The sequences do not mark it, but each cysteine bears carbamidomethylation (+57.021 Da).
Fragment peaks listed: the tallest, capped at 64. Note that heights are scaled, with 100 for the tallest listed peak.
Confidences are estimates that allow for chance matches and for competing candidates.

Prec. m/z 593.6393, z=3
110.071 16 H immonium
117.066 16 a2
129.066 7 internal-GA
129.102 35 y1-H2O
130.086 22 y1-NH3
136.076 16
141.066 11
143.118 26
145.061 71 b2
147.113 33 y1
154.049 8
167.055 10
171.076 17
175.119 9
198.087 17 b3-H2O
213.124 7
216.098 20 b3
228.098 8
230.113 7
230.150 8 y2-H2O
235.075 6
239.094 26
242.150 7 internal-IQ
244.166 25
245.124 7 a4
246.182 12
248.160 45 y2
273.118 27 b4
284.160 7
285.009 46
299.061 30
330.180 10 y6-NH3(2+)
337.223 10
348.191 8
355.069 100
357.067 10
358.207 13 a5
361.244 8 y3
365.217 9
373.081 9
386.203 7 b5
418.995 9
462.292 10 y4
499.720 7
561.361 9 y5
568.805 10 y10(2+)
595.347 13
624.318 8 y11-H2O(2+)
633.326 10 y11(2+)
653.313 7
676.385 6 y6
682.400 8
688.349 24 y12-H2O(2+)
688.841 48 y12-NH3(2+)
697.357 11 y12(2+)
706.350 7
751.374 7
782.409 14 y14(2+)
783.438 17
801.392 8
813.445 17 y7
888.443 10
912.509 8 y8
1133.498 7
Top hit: SGAGIQESHVHDVTITK
Estimated probability: 0.99
Mods: none
Calculated mass: 1777.8959 Da
Precursor error: +0.1 ppm
Matched intensity: 51%
Neutral mass: 1777.896 Da
Termini: one end was not made by the enzyme
Order not shown by the fragments: S1-G2, S8-H9

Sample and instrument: The peptides result from digestion with trypsin. Spectra were recorded on Q Exactive using HCD fragmentation.